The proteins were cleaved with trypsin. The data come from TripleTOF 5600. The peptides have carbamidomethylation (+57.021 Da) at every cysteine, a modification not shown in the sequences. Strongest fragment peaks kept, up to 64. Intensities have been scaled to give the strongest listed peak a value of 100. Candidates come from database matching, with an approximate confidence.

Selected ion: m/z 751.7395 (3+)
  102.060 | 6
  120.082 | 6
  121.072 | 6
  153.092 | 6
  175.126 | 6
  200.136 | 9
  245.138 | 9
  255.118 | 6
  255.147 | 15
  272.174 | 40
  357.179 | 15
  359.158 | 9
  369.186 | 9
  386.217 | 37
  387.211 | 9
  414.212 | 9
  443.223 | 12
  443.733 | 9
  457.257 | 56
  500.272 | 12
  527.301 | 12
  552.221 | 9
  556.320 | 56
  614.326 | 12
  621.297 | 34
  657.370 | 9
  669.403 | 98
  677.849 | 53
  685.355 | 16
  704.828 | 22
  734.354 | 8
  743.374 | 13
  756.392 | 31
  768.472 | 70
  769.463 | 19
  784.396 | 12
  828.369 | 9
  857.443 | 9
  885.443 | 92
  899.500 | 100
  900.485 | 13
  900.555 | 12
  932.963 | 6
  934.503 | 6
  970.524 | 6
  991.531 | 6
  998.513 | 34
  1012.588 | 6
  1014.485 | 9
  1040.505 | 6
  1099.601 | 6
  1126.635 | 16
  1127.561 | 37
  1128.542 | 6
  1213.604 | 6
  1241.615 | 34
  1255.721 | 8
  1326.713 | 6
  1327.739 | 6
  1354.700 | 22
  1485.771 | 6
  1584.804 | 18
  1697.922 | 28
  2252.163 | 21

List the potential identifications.
RAGELSAAELENLMVIVANPR (very high, 99%)

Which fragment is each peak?
255.147 -> y2-17; 272.174 -> y2; 357.179 -> int(LEN); 359.158 -> int(SAAE); 369.186 -> y3-17; 386.217 -> y3; 414.212 -> b4; 443.223 -> b9(2+); 457.257 -> y4; 527.301 -> b5; 556.320 -> y5; 614.326 -> b6; 621.297 -> b12(2+); 657.370 -> a7; 669.403 -> y6; 677.849 -> b13(2+); 685.355 -> b7; 734.354 -> b14-18(2+); 743.374 -> b14(2+); 756.392 -> b8; 768.472 -> y7; 784.396 -> b15-17(2+); 857.443 -> a9; 885.443 -> b9; 899.500 -> y8; 934.503 -> b18(2+); 991.531 -> b19(2+); 998.513 -> b10; 1012.588 -> y9; 1126.635 -> y10; 1127.561 -> b11; 1241.615 -> b12; 1354.700 -> b13; 1584.804 -> b15; 1697.922 -> b16

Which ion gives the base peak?
It is y8 at m/z 899.500: the last 8 residues (MVIVANPR), charge 1+.

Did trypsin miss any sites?
Count: 1. Location: after R1.

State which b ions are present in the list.
b4, b5, b6, b7, b8, b9, b10, b11, b12, b13, b14, b15, b16, b18 and b19.

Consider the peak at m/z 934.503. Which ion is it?
mz=934.503; ion=b18(2+); description=the first 18 residues (RAGELSAAELENLMVIVA), charge 2+